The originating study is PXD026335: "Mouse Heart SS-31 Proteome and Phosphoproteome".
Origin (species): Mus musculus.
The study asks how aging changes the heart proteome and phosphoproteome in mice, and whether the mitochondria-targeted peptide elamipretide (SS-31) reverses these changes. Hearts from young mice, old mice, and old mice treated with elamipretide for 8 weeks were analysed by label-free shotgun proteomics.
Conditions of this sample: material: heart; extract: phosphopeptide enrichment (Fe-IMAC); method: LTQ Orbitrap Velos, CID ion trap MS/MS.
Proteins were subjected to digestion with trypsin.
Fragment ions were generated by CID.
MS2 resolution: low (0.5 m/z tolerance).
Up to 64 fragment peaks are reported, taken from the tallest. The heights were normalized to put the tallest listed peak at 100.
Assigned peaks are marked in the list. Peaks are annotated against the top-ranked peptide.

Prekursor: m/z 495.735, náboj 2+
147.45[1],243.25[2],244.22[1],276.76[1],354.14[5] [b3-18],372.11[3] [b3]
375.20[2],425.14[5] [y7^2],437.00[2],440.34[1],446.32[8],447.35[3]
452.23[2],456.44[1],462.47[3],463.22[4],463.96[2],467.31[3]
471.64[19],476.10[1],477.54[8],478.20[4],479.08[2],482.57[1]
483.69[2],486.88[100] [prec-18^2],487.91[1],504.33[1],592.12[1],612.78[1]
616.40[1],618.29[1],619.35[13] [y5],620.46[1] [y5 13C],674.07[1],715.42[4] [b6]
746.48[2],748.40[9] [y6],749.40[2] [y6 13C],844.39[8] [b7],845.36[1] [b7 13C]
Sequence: [Formyl]-LTEDEVEK
Match confidence: 90%
Mods: formylation on the N-terminus; Chemical formula: C41H67N9O19; Theoretical neutral mass: 989.4553 Da; Protein match: Myosin light chain 3 (Myl3, P09542); Measured neutral mass: 989.455 Da; Order taken from the database: D4-V6